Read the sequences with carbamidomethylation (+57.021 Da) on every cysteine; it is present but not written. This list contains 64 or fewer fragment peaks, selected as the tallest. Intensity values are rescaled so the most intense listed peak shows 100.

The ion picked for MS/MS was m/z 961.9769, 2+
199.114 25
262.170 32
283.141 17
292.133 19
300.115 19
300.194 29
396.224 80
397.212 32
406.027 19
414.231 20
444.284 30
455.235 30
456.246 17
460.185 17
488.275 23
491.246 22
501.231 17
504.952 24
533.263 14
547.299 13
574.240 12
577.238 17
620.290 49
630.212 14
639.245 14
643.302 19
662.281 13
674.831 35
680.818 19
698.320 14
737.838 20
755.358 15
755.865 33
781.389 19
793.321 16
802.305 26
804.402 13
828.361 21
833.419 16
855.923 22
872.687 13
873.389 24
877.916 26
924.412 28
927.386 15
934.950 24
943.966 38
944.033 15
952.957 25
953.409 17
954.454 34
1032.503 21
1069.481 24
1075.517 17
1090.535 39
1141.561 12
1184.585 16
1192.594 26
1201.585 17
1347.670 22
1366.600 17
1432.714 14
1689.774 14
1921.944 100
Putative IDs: unidentified
Precursor neutral mass: 1921.939 Da

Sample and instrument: Taxonomy: Chlamydomonas reinhardtii. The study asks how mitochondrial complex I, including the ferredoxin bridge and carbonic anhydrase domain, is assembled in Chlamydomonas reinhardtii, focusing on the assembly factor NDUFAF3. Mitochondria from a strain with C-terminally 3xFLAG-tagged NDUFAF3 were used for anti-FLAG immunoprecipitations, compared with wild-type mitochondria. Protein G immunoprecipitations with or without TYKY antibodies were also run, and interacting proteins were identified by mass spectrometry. Cleavage enzyme: trypsin. Acquisition instrument: Q Exactive.